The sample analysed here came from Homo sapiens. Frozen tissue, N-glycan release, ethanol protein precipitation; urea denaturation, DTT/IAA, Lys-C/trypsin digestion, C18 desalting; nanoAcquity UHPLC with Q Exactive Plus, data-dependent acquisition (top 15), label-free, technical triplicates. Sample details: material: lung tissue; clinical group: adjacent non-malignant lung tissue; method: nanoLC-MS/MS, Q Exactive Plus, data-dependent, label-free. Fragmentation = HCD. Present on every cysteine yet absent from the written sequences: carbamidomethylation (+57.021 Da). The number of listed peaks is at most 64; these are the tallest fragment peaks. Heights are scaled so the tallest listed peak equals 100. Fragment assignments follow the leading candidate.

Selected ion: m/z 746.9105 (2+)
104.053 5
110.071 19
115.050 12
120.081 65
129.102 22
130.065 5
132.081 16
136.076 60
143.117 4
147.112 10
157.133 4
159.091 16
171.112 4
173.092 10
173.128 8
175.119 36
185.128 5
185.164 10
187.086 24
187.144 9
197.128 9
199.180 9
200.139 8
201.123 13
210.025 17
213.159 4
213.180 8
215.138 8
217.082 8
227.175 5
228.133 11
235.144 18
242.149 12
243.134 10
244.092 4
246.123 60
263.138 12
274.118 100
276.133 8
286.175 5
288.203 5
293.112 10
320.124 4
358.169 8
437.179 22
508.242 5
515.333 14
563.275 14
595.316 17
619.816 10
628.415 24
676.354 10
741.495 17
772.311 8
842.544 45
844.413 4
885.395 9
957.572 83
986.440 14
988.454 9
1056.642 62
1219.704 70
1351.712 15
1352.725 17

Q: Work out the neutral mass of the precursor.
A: Neutral mass: 1491.806 Da; formula: (m/z − 1.00728) × 2.

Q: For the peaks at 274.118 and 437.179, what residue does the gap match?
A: A gap of 163.061 fits tyrosine (Y), residue mass 163.063.

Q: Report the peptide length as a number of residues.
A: 12 amino acid residues.

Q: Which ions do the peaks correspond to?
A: {"175.119": "y1", "288.203": "y2", "515.333": "y4", "628.415": "y5", "741.495": "y6", "842.544": "y7", "957.572": "y8", "1056.642": "y9", "1219.704": "y10", "274.118": "b2", "437.179": "b3", "246.123": "a2", "187.144": "int(TI-28)", "197.128": "int(TI-18)", "199.180": "int(IL-28)", "200.139": "int(LN-28)", "215.138": "int(TI)", "217.082": "int(DT)", "227.175": "int(IL)", "228.133": "int(LN)", "235.144": "int(YV-28)", "263.138": "int(YV)", "136.076": "imm Y", "159.091": "imm W"}

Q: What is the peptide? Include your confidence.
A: SWYVDTILNLIR 0.99